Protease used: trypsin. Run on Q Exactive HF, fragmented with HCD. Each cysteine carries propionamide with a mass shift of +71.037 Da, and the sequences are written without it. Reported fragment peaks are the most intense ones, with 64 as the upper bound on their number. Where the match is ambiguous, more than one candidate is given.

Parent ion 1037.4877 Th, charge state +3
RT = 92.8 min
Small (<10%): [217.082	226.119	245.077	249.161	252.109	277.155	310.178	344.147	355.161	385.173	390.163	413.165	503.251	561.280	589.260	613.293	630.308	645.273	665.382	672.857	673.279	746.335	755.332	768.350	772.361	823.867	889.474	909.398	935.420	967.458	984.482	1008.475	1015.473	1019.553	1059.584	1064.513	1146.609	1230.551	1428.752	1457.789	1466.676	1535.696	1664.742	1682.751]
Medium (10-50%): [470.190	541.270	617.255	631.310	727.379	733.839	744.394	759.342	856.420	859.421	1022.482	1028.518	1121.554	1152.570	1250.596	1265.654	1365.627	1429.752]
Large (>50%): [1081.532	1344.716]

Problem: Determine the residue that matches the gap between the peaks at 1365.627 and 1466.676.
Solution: Measured gap 101.049 versus residue mass 101.048: a match to threonine (T).

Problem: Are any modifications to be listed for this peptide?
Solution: No.

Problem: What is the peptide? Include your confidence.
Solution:
#1 LPYELQDYVEDTSEYLAPQEGNFVYK	highly likely

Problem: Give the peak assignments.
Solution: y9+ (1081.532), y10+ (1152.570), b9+ (1121.554), y9++ (541.270), b8+ (1022.482), b10+ (1250.596), b11+ (1365.627), b6+ (744.394), y7+ (856.420), internal-PYELQ (631.310), y6+ (727.379), b7+ (859.421), y11+ (1265.654), y2+ (310.178), b14+ (1682.751), internal-PQ (226.119), internal-PYELQD (746.335), internal-PQE (355.161), b4+ (503.251), b12+ (1466.676), b14-H2O+ (1664.742), y8+ (984.482), y9-NH3+ (1064.513), y8-NH3+ (967.458), internal-DT (217.082), internal-ED (245.077), internal-VED (344.147), internal-YL (277.155), internal-YL-CO (249.161), b13-H2O+ (1535.696)

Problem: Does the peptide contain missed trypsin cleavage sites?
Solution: None present.

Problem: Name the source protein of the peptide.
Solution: Little elongation complex subunit 2 (ICE2, Q659A1), residues 708 to 733.

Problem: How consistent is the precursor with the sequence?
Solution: We calculate m/z 1037.4888, so the error is -1.0 ppm.

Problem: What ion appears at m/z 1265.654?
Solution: The signal at m/z 1265.654 is annotated y11+: the last 11 residues (LAPQEGNFVYK), charge 1+.